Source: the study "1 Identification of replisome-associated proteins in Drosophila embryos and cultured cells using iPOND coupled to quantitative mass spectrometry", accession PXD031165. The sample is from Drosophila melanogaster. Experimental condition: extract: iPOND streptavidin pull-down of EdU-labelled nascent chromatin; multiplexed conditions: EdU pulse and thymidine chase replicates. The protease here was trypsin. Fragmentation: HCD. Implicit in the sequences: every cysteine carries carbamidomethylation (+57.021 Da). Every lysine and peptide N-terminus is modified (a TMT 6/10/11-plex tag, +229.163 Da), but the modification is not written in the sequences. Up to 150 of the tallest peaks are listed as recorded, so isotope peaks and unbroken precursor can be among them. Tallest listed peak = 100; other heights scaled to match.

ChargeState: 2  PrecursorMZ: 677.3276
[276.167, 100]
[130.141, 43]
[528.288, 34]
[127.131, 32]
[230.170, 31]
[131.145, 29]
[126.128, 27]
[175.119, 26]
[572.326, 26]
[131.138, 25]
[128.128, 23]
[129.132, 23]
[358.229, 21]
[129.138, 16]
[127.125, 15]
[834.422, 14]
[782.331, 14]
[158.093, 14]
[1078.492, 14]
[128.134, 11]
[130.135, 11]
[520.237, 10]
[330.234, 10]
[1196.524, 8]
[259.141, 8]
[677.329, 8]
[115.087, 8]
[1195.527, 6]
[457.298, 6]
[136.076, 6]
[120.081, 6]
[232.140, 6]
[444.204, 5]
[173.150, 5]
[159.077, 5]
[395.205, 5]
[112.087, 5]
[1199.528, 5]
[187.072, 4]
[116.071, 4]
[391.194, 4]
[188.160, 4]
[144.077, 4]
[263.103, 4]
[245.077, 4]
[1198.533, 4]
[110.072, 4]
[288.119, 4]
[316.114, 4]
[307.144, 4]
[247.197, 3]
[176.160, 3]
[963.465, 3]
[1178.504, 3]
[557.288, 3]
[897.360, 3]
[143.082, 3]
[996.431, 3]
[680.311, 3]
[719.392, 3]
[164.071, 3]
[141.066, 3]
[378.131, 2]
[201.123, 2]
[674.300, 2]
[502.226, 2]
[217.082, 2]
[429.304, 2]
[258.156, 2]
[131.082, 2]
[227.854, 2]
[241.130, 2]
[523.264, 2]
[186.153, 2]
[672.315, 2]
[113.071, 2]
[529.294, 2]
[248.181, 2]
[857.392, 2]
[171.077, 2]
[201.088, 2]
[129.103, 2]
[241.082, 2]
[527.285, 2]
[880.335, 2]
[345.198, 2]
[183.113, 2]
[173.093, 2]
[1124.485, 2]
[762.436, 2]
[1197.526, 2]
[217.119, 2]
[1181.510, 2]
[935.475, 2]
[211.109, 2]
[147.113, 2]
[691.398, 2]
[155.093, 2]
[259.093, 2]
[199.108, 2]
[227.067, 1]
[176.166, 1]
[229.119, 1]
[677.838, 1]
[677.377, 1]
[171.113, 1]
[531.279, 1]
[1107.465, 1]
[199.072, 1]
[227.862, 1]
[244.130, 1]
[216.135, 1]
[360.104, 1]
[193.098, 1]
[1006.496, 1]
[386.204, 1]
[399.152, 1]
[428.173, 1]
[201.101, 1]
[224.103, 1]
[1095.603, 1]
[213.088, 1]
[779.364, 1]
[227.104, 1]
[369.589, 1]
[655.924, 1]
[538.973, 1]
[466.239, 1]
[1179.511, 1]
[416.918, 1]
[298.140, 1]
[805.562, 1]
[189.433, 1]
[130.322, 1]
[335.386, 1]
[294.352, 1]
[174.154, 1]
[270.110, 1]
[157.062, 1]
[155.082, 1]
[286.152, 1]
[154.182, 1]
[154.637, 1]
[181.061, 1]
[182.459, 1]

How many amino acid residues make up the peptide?
Peptide length = 9 residues.

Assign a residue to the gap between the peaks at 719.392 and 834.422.
The distance between the peaks is 115.030, which fits the residue mass of aspartate (D), 115.027.

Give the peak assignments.
175.119 y1 | 276.167 y2 | 391.194 y3 | 520.237 y4 | 782.331 y6 | 897.360 y7 | 996.431 y8 | 358.229 b1 | 457.298 b2 | 572.326 b3 | 719.392 b4 | 834.422 b5 | 963.465 b6 | 1078.492 b7 | 158.093 y1-NH3 | 258.156 y2-H2O | 259.141 y2-NH3 | 502.226 y4-H2O | 880.335 y7-NH3 | 330.234 a1 | 429.304 a2 | 691.398 a4 | 935.475 a6 | 677.329 p++ | 199.072 int. DT-H2O | 217.082 int. DT | 227.067 int. DE-H2O | 245.077 int. DE | 263.103 int. DF | 360.104 int. DED | 378.131 int. DFD | 112.087 imm R-NH3 | 120.081 imm F | 230.170 intact tag | 126.128 reporter ion | 127.125 reporter ion | 127.131 reporter ion | 128.128 reporter ion | 128.134 reporter ion | 129.132 reporter ion | 129.138 reporter ion | 130.135 reporter ion | 130.141 reporter ion | 131.138 reporter ion | 131.145 reporter ion

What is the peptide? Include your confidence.
QVDFDEDTR
Reliability: 0.99

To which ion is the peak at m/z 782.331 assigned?
m/z 782.331 is assigned as y6, that is, the last 6 residues (FDEDTR), charge 1+.

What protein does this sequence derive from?
EG:22E5.5 protein (EG:22E5.5, Q7K7B5), residues 145 to 153 (other genes whose proteins hold it: 1).

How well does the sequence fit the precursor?
The error is -0.3 ppm relative to the theoretical m/z of 677.3278.

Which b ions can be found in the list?
b1, b2, b3, b4, b5, b6 and b7.